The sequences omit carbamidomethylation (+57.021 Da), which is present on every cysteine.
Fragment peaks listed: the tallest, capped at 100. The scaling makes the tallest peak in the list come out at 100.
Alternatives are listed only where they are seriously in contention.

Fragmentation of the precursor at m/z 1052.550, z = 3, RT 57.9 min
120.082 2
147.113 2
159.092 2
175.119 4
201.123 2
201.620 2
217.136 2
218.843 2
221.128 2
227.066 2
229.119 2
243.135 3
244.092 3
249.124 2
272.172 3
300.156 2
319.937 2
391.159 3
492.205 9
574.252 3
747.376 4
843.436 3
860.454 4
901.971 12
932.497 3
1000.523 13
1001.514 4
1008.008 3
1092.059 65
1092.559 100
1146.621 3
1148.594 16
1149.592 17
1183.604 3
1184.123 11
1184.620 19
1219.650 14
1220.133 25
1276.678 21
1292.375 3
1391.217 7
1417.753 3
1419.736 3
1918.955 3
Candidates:
1) TFQDILAAIPAPDFSGLAVIDWEAWRPR - fairly high, 90%
Bond coverage: 11 of 27
Protein match: Hyaluronidase-1 (HYAL1, Q12794)
Species: Homo sapiens
Order not fixed by the main ion series: T1-F2, Q3-D4, P10-A11, P12-D13, F14-D21, W22-R26
Assigned peaks: [(120.082, "imm. F"), (159.092, "imm. W"), (175.119, "y1"), (201.123, "int(DI-CO)"), (221.128, "a2"), (229.119, "int(DI)"), (244.092, "int(QD)"), (249.124, "b2"), (272.172, "y2"), (391.159, "int(FQD)"), (492.205, "b4"), (843.436, "b8-NH3"), (860.454, "b8"), (901.971, "y15^2+"), (1000.523, "y7"), (1008.008, "y17^2+"), (1092.059, "y19^2+"), (1092.559, "y19^2+ M+1"), (1148.594, "y20^2+"), (1184.123, "y21^2+"), (1184.620, "y21^2+ M+1"), (1219.650, "y22^2+")]

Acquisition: organism=Homo sapiens. The proteins were cleaved with trypsin. The spectra were recorded with HCD fragmentation.